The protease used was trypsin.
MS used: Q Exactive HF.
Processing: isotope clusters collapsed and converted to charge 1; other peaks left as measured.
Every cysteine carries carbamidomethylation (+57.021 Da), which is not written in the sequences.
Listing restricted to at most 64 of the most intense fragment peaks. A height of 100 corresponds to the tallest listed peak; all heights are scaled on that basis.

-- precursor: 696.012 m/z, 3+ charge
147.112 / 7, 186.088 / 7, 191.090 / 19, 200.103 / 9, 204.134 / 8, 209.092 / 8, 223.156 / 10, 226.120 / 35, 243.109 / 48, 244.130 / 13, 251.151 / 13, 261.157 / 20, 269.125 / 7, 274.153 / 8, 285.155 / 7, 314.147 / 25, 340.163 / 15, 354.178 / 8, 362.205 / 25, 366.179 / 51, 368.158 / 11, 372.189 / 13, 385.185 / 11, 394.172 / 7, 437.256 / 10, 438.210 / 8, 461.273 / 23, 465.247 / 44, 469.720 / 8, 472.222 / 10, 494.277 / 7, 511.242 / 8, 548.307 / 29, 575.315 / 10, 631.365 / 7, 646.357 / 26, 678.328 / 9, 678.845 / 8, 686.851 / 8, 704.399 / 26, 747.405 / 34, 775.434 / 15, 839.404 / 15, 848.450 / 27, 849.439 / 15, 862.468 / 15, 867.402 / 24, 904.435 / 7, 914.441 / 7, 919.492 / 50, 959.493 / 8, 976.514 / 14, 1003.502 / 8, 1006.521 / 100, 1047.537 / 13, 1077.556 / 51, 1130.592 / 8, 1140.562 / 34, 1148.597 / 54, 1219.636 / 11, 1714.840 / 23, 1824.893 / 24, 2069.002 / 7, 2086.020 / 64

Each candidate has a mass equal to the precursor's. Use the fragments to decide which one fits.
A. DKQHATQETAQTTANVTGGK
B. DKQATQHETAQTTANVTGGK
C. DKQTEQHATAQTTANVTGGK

Answer: C (DKQTEQHATAQTTANVTGGK). Ion matches (b and y): 16 for A, 16 for B and 19 for C.

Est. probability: 99%
Labelled peaks: y1 (147.112); y2 (204.134); b2-H2O (226.120); b2 (244.130); y3 (261.157); int. ANV (285.155); b3-H2O (354.178); y4 (362.205); b3 (372.189); int. QHAT (438.210); y5 (461.273); b8++ (469.720); b9-H2O++ (511.242); y6 (575.315); y7 (646.357); y14++ (678.845); y8 (747.405); a7 (839.404); y9 (848.450); b7 (867.402); b17-H2O++ (904.435); y10-NH3 (959.493); y10 (976.514); y11 (1047.537); y12-H2O (1130.592); y12 (1148.597); y13 (1219.636); y17 (1714.840); y18-H2O (1824.893); precursor (2086.020)